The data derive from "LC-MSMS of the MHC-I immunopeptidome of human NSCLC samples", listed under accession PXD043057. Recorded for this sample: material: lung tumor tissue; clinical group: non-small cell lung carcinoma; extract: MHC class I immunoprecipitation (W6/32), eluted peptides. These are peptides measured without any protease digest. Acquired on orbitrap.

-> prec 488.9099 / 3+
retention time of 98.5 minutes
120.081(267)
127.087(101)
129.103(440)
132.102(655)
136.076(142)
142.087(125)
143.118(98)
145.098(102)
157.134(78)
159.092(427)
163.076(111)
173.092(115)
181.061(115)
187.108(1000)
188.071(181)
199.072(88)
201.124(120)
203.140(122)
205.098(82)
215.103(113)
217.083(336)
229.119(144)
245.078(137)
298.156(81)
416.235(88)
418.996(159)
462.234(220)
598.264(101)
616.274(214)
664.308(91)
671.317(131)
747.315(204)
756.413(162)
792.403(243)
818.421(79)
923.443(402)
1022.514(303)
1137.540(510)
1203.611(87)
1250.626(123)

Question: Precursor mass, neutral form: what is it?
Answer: Neutral mass = 3 × (m/z − 1.00728) = 1463.708 Da.

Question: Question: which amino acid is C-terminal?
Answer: W = tryptophan.

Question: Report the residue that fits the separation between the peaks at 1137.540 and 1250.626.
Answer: The residue mass of leucine or isoleucine (L/I) is 113.084, which matches the gap of 113.086.

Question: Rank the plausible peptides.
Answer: DVIDVMKRSESW
Probability: 0.99

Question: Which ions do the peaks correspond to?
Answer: {"immonium W": 159.092, "a2": 187.108, "y1": 205.098, "b2": 215.103, "y5": 664.308, "y6": 792.403, "y7": 923.443, "y8": 1022.514, "y9": 1137.540, "y10": 1250.626}

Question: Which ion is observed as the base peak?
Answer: The identity of the m/z 187.108 peak is a2: the first 2 residues (DV), charge 1+, minus CO.

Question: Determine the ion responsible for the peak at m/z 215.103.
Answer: The signal at m/z 215.103 corresponds to b2, namely the first 2 residues (DV), charge 1+.

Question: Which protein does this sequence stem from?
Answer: E3 ubiquitin-protein ligase TRIM22 (TRIM22, Q8IYM9), residues 251 to 262.

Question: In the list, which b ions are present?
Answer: b2.